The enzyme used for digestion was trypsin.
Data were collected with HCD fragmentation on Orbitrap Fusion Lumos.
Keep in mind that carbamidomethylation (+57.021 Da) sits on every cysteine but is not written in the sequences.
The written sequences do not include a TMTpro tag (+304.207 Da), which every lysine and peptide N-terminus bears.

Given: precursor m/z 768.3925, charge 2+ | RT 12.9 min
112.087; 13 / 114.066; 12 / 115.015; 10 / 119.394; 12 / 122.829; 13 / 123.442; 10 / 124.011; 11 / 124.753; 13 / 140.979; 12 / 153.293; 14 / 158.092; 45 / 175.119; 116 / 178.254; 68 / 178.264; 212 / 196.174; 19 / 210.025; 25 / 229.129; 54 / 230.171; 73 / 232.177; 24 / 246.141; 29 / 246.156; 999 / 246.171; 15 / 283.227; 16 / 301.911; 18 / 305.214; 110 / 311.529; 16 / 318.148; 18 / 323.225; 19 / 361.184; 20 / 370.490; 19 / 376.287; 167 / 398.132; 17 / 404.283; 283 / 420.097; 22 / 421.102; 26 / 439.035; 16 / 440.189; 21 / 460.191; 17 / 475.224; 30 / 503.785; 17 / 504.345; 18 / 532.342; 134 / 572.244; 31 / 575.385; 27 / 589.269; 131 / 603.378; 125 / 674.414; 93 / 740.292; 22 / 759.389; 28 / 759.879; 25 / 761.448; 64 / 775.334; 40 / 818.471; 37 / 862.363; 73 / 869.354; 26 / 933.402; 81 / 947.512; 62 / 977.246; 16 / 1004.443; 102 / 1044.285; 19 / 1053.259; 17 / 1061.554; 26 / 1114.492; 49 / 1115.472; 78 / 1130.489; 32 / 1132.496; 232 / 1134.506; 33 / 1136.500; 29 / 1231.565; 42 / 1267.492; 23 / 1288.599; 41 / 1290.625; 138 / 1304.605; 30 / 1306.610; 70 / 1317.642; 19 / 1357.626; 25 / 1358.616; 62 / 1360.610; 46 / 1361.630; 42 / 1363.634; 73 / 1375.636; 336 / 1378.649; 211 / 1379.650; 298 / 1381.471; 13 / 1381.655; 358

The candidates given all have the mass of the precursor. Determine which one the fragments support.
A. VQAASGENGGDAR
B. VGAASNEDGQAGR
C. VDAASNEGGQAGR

VQAASGENGGDAR, choice A. Count the b and y ions that match: 19 for A, 7 for B and 3 for C.

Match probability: 0.99
Interpreted peaks:
175.119,y1
246.156,y2
361.184,y3
475.224,y5
589.269,y6
775.334,y8
862.363,y9
933.402,y10
1004.443,y11
1132.496,y12
404.283,b1
532.342,b2
603.378,b3
674.414,b4
761.448,b5
818.471,b6
947.512,b7
1061.554,b8
1290.625,b11
158.092,y1-NH3
229.129,y2-NH3
572.244,y6-NH3
1114.492,y12-H2O
1115.472,y12-NH3
376.287,a1
504.345,a2
575.385,a3
759.389,precursor-H2O^2
759.879,precursor-NH3^2
112.087,imm(R-NH3)
305.214,intact tag